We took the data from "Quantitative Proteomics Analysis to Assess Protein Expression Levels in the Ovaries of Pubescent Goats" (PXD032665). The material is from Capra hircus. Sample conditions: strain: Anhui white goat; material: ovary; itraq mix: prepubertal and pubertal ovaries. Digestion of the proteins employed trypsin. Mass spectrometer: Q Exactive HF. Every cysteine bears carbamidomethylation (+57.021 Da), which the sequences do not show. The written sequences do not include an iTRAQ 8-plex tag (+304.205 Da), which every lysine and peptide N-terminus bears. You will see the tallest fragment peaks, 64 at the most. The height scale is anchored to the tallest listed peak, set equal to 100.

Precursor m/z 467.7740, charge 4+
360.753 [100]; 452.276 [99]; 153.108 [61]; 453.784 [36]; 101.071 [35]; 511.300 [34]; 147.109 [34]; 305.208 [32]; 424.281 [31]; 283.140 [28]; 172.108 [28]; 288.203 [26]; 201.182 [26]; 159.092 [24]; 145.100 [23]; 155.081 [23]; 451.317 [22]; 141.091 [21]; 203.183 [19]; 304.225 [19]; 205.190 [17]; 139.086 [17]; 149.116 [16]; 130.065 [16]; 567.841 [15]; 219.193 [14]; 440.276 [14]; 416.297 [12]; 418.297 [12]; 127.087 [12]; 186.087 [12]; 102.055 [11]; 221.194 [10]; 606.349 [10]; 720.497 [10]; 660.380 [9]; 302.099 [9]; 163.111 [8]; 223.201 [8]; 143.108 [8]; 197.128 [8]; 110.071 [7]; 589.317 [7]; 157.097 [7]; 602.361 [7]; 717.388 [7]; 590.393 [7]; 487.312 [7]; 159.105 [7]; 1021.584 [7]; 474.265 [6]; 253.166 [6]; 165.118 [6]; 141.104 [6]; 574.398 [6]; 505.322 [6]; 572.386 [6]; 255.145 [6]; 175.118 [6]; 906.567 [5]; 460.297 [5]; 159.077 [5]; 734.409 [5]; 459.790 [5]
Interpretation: FPGQLN[Deamidated]ADLRK
Confidence: 99%
PTMs: deamidation on N6; Precursor error: -5.8 ppm; Matched intensity: 42%; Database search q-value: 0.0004; Stretches of unproven order: A7-D8, L9-R10
Peak annotations: immonium Q = 101.071, int(PGQ) = 283.140, int(N[Deamidated]AD) = 302.099, y3++ = 360.753, a1 = 424.281, y1 = 451.317, b1 = 452.276, y5++ = 453.784, y6++ = 511.300, y7++ = 567.841, y2-NH3 = 590.393, b3 = 606.349, y9++ = 660.380, b4-NH3 = 717.388, y3 = 720.497, b4 = 734.409, y5 = 906.567, y6 = 1021.584